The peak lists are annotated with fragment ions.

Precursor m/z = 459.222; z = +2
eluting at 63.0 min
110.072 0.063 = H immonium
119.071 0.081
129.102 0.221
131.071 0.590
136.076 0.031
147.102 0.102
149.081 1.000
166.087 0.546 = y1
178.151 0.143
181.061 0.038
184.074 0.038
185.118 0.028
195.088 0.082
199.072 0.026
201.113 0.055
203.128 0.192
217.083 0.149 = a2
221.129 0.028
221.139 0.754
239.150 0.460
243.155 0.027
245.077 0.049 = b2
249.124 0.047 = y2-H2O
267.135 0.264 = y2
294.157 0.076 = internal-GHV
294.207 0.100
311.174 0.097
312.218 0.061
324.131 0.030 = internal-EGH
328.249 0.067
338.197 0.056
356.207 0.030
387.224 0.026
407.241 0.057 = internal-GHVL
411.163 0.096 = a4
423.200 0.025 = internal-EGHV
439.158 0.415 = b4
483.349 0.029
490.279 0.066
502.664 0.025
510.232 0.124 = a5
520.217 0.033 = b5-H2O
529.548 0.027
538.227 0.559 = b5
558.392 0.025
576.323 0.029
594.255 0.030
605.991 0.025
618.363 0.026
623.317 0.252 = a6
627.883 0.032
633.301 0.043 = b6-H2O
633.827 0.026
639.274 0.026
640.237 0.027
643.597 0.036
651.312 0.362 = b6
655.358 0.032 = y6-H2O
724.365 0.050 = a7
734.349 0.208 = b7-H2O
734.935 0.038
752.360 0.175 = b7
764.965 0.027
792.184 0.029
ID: DEGHVLTF, very strong
Modified residues: none
Monoisotopic mass: 916.4290 Da
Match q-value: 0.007
Precursor neutral mass: 916.429 Da
Residues whose order the peaks leave open: D1-E2, G3-H4

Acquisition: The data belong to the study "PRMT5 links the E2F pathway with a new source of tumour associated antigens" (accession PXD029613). The sample derives from Homo sapiens. Immunopeptidomics of HLA class I peptides from HCT116 colon cancer cells treated with the PRMT5 inhibitor T1-44 or DMSO vehicle. The aim is to find retained-intron-derived peptides presented on MHC class I after PRMT5 inhibition. Experimental condition: strain: HCT116; material: colon cancer cells. The peptides were not produced by a protease digestion step. The peptides were measured on Orbitrap Fusion Lumos.